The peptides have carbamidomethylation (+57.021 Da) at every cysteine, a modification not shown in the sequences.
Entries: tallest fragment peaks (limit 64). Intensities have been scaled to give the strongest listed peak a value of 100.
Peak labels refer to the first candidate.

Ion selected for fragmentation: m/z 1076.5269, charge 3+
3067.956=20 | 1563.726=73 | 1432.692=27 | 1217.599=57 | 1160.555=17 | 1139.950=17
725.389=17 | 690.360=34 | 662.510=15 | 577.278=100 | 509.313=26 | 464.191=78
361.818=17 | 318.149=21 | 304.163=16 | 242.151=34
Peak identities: 304.163: y2, 464.191: y3, 577.278: y4, 690.360: y5, 1217.599: y10, 1432.692: y12, 1563.726: y13, 242.151: b3, 509.313: b6-H2O, 725.389: b8-H2O
Peptide candidates:
1) GLAATISEFINAAEYIMSQGNDQIILCER | high
Formula: C139H223N37O47S2
Calculated monoisotopic mass: 3226.5638 Da
Precursor error: -1.5 ppm
Explained intensity: 81%
Backbone bonds with an ion: 8 of 28
Protein: Protein AroA(G) (aroA, P39912)
Location: 233-261
Protein's organism: Bacillus subtilis
Observed mass: 3226.559 Da

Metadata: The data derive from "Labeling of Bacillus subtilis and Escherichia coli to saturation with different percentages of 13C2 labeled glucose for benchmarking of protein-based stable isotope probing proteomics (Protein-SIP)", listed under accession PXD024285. The study covers Escherichia coli and Bacillus subtilis subsp. subtilis 6051-HGW. Recorded for this sample: strain: ATCC 6051; material: cells; medium: Bacillus minimal medium with glucose; treatment: glucose-2-13C labeling; dose: 0% 13C2 glucose (natural abundance). Cleaved with trypsin. The mass spectrometer used was Q Exactive Plus, with HCD as the fragmentation method.